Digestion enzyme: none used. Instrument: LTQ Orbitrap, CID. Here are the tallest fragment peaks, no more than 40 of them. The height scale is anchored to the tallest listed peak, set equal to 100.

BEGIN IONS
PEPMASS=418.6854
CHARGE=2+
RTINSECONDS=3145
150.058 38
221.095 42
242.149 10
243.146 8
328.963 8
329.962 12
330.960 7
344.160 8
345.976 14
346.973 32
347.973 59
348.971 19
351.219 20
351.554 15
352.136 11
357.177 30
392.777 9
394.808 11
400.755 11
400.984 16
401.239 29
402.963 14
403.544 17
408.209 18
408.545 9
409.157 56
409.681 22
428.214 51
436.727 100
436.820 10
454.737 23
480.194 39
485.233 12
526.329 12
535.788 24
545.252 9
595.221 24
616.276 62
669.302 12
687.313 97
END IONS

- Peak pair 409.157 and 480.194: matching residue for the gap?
  Taking the difference yields 71.037, in agreement with alanine (A), residue mass 71.037.

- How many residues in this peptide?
  Number of residues: 9.

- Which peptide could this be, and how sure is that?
  AAVDAGMAM
How sure: high

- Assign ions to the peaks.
  150.06 y1
221.10 y2
242.15 b3
352.14 y3
357.18 b4
409.16 y4
409.68 prec-H2O++
428.21 b5
480.19 y5
485.23 b6
595.22 y6
616.28 b7
669.30 b8-H2O
687.31 b8

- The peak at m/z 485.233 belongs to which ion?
  The peak at m/z 485.233 belongs to b6, i.e. the first 6 residues (AAVDAG), charge 1+.